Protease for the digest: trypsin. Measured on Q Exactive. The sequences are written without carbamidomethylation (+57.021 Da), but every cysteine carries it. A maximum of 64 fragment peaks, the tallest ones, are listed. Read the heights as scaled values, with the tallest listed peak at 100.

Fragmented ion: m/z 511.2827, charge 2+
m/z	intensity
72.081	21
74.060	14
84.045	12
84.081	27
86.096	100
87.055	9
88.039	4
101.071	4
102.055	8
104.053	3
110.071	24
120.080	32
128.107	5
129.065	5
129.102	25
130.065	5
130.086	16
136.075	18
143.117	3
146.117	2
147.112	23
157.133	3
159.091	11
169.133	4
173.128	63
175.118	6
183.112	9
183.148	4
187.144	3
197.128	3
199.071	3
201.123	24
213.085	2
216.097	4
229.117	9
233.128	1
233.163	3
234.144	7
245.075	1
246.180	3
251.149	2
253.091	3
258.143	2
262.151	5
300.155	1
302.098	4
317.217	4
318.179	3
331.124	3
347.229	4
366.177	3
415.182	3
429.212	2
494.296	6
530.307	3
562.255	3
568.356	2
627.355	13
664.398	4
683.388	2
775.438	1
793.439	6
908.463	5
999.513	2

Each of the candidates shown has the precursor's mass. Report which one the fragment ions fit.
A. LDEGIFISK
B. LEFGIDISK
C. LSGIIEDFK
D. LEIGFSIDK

(A)

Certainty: 99%
Peak labels: 147.112 [y1]; 234.144 [y2]; 347.229 [y3]; 494.296 [y4]; 664.398 [y6]; 793.439 [y7]; 908.463 [y8]; 229.117 [b2]; 415.182 [b4]; 129.102 [y1-H2O]; 130.086 [y1-NH3]; 775.438 [y7-H2O]; 201.123 [a2]; 300.155 [internal EGI]; 302.098 [internal DEG]; 318.179 [internal GIF]; 84.045 [imm E-H2O]; 84.081 [imm K-NH3]; 86.096 [imm L/I]; 88.039 [imm D]; 102.055 [imm E]; 120.080 [imm F]